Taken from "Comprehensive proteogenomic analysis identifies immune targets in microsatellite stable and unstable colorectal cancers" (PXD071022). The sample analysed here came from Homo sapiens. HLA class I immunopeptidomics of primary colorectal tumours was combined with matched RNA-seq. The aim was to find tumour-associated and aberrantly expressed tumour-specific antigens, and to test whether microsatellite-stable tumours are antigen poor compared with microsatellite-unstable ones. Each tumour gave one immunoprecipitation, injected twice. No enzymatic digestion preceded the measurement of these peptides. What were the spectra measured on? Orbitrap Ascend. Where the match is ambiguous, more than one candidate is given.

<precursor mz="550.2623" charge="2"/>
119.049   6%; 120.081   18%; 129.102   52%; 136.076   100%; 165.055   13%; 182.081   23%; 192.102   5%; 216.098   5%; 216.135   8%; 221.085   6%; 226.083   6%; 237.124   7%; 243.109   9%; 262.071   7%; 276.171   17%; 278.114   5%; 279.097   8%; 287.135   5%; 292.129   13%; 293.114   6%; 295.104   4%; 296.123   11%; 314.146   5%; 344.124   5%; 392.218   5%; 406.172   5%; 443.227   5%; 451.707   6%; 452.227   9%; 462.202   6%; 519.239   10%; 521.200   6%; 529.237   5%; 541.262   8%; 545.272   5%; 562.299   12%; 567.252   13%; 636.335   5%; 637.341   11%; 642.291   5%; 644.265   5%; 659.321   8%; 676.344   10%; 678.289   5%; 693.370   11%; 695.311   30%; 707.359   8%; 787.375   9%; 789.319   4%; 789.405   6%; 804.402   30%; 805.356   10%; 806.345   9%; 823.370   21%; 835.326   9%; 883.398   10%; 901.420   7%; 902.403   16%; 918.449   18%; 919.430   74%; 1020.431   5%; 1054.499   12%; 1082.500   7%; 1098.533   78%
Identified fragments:
136.076	Imm-Y
804.402	b7
182.081	y1
918.449	b8
120.081	Imm-F
276.171	b2
562.299	b5
296.123	y2
676.344	b6
806.345	y7-H2O
787.375	b7-NH3
659.321	b6-NH3
541.262	prec-H2O++
279.097	y2-NH3
901.420	b8-NH3
521.200	y4-NH3
278.114	y2-H2O
287.135	int(SQA)
314.146	int(QAN)
406.172	y3-H2O
545.272	b5-NH3
Best hit: FKSQANQNY
Probability: 98%
Elemental formula: C48H70N14O16
Calculated mass: 1098.5094 Da
Share of listed intensity explained: 37%
Source protein: Proline-rich nuclear receptor coactivator 2 (PNRC2, Q9NPJ4)
Precursor neutral mass: 1098.510 Da
Residues the ladder does not order: F1-K2, S3-A5